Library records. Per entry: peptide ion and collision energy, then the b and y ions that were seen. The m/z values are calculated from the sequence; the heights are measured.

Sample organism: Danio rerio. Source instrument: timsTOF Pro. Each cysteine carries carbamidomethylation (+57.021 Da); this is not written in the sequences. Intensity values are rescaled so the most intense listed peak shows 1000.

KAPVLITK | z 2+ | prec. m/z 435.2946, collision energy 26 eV
(200.139, 75) "b2";
(248.160, 97) "y2";
(297.192, 85) "b3";
(361.245, 288) "y3";
(396.261, 125) "b4";
(474.329, 627) "y4";
(509.345, 385) "b5";
(573.397, 223) "y5";
(622.429, 248) "b6";
(670.450, 1000) "y6";
(723.476, 213) "b7";
(741.487, 451) "y7"

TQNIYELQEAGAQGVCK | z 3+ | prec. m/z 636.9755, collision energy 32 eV
(230.114, 281) "b2";
(232.120, 59) "y4++";
(296.150, 89) "y5++";
(307.143, 666) "y2";
(331.668, 91) "y6++";
(344.156, 521) "b3";
(360.179, 68) "y7++";
(395.697, 63) "y8++";
(406.212, 113) "y3";
(457.241, 715) "b4";
(460.219, 88) "y9++";
(463.233, 608) "y4";
(524.248, 100) "y10++";
(580.790, 145) "y11++";
(591.292, 327) "y5";
(620.304, 293) "b5";
(645.311, 104) "y12++";
(662.329, 129) "y6";
(719.350, 293) "y7";
(726.843, 81) "y13++";
(749.346, 1000) "b6";
(783.385, 21) "y14++";
(790.388, 45) "y8";
(862.430, 166) "b7";
(904.436, 18) "y16++";
(919.430, 170) "y9";
(990.489, 18) "b8";
(1047.489, 88) "y10";
(1119.532, 16) "b9";
(1160.573, 16) "y11"

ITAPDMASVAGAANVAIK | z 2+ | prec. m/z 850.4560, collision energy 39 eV
(260.197, 881) "y2";
(286.176, 434) "b3";
(331.234, 382) "y3";
(383.229, 237) "b4";
(430.302, 513) "y4";
(498.256, 658) "b5";
(544.345, 895) "y5";
(615.382, 776) "y6";
(629.296, 500) "b6";
(686.420, 631) "y7";
(700.333, 355) "b7";
(743.441, 1000) "y8";
(787.365, 434) "b8";
(814.478, 500) "y9";
(886.434, 408) "b9";
(913.547, 619) "y10";
(957.471, 303) "b10";
(1000.579, 737) "y11";
(1071.616, 368) "y12";
(1156.567, 303) "b13";
(1270.610, 645) "b14";
(1369.678, 342) "b15"

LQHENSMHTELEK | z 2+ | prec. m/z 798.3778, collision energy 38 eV
(242.150, 849) "b2";
(276.155, 358) "y2";
(379.209, 1000) "b3";
(389.239, 924) "y3";
(508.251, 698) "b4";
(518.282, 509) "y4";
(619.330, 849) "y5";
(622.294, 208) "b5";
(709.326, 698) "b6";
(756.389, 812) "y6";
(840.367, 830) "b7";
(887.429, 189) "y7";
(974.461, 453) "y8";
(977.426, 170) "b8";
(1088.504, 377) "y9";
(1217.547, 170) "y10"

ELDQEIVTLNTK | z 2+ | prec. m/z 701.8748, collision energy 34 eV
(248.160, 95) "y2";
(358.161, 87) "b3";
(362.203, 216) "y3";
(475.287, 322) "y4";
(486.219, 182) "b4";
(576.335, 1000) "y5";
(615.262, 379) "b5";
(675.404, 568) "y6";
(728.346, 273) "b6";
(788.488, 239) "y7";
(827.415, 76) "b7";
(917.530, 330) "y8";
(1041.546, 80) "b9";
(1045.589, 110) "y9";
(1160.616, 174) "y10"

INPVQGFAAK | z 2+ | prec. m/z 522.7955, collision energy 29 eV
(218.150, 58) "y2";
(228.134, 356) "b2";
(289.187, 173) "y3";
(325.187, 236) "b3";
(424.255, 43) "b4";
(436.255, 192) "y4";
(493.277, 1000) "y5";
(621.336, 697) "y6";
(720.404, 500) "y7";
(756.404, 91) "b7";
(817.457, 640) "y8";
(931.500, 188) "y9"